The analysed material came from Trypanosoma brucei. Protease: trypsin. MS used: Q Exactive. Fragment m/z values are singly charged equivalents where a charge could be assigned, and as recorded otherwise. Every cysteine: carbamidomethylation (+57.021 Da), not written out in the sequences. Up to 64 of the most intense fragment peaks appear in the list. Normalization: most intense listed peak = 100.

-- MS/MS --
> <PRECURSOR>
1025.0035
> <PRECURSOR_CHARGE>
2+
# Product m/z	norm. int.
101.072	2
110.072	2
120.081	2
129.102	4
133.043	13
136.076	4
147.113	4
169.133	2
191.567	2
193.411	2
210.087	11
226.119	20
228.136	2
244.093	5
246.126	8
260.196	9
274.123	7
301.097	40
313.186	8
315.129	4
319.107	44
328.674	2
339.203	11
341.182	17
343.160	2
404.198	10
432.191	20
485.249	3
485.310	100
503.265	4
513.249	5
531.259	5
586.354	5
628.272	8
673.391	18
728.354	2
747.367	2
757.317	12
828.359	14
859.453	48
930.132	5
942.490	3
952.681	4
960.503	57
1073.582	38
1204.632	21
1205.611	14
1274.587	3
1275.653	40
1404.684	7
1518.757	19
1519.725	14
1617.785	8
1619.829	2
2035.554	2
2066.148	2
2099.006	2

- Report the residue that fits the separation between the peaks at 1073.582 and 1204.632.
  The spacing comes out at 131.050. That corresponds to methionine (M), residue mass 131.040.

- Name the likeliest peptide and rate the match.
  GTCIVNEAMLTGESTPQLK
Confidence: 99%

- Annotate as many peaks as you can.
  485.310 -> y4 | 960.503 -> y9 | 859.453 -> y8 | 319.107 -> b3 | 301.097 -> b3-18 | 1275.653 -> y12 | 1073.582 -> y10 | 1204.632 -> y11 | 226.119 -> internal PQ | 432.191 -> b4 | 1518.757 -> y14 | 673.391 -> y6 | 828.359 -> b8-17 | 133.043 -> imm. C(cam) | 757.317 -> b7-17 | 339.203 -> internal PQL | 404.198 -> a4 | 260.196 -> y2 | 628.272 -> b6-17 | 246.126 -> internal CI-28 | 274.123 -> internal CI | 1404.684 -> y13 | 531.259 -> b5 | 513.249 -> b5-18 | 244.093 -> internal NE | 586.354 -> y5 | 503.265 -> a5 | 147.113 -> y1 | 315.129 -> internal NEA | 129.102 -> y1-18 | 942.490 -> y9-18 | 343.160 -> internal VNE | 101.072 -> imm. Q

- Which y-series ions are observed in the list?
  y1, y2, y4, y5, y6, y8, y9, y10, y11, y12, y13 and y14.

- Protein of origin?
  Cation-transporting ATPase, putative (Tb08.12O16.210, Q57YG5), residues 301 to 319.

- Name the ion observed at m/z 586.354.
  Assignment for m/z 586.354: y5, i.e. the last 5 residues (TPQLK), charge 1+.